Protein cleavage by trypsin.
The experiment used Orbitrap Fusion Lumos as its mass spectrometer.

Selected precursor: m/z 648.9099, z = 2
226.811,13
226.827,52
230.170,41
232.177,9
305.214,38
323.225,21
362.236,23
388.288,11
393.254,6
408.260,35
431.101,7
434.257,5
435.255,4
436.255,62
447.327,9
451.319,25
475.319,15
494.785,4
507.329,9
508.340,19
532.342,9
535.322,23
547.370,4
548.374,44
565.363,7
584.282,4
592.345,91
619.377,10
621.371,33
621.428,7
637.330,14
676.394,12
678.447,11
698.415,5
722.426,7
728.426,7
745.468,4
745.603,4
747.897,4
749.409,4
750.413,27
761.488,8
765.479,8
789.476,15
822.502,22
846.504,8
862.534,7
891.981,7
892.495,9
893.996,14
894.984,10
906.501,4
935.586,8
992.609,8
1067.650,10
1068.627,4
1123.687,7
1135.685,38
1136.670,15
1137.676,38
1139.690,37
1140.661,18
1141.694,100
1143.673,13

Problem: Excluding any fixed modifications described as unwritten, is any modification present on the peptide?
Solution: Yes: a TMTpro tag on the N-terminus and a TMTpro tag on K8.

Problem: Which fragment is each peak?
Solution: [(451.32, "y1"), (508.34, "y2"), (621.43, "y3"), (678.45, "y4"), (765.48, "y5"), (822.50, "y6"), (935.59, "y7"), (362.24, "b1"), (475.32, "b2"), (532.34, "b3"), (619.38, "b4"), (676.39, "b5"), (789.48, "b6"), (846.50, "b7"), (447.33, "a2"), (761.49, "a6"), (305.21, "tag ion")]

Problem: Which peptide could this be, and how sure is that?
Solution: [TMTpro]-GIGSGLGK[TMTpro]
Match probability: 0.99
Runners-up: none

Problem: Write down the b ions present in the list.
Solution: b1, b2, b3, b4, b5, b6 and b7.

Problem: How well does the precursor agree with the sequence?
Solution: The error is -0.4 ppm, given a calculated m/z of 648.9102.

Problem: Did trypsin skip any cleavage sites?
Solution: No site was missed.